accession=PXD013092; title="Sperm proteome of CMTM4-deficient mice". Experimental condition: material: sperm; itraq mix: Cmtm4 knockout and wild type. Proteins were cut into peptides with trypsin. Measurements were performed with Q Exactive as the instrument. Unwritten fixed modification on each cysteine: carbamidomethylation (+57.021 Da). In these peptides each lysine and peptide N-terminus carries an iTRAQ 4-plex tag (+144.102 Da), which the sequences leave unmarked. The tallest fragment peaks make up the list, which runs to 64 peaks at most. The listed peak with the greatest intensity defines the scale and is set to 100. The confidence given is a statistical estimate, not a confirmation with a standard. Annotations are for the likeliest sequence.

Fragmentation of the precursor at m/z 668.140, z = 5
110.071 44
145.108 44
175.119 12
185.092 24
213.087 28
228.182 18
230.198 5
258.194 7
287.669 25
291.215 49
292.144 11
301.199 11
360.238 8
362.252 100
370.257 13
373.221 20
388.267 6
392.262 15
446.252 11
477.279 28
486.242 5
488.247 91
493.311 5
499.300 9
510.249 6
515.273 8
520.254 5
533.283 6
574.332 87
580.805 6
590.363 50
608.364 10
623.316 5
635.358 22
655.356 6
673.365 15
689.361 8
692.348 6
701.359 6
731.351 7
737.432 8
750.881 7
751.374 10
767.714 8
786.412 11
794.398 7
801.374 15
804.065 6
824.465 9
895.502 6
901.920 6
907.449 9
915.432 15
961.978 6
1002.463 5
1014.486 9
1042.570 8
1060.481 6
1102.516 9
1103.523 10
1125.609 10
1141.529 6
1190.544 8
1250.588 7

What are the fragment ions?
291.215: y1+ +K
362.252: y2+ +A
477.279: y3+ +D
574.332: y4+ +P
287.669: y4++
689.361: y5+ +D
786.412: y6+ +P
258.194: b1+ +I
373.221: b2+ +D
488.247: b3+ +D
801.374: b6+ +PTD
580.805: b8++ +SK
751.374: b11++ +PED
901.920: b13++ +WD
692.348: b14+++ +K
767.714: b16+++ +PE
623.316: y10-NH3++
230.198: a1+
185.092: int DP-CO
213.087: int DP
360.238: int SK
370.257: int KP
499.300: int KPE
673.365: int PTDSK
915.432: int PEDWDK
110.071: Imm-H
145.108: cleaved tag

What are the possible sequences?
1. IDDPTDSKPEDWDKPEHIPDPDAK: 99%

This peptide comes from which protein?
Calreticulin (Calr, P14211), residues 225 to 248.

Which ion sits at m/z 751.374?
The peak at m/z 751.374 is b11++: the first 11 residues (IDDPTDSKPED), charge 2+.

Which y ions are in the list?
y1, y2, y3, y4, y5 and y6.

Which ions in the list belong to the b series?
b1, b2, b3, b6, b8, b11, b13, b14 and b16.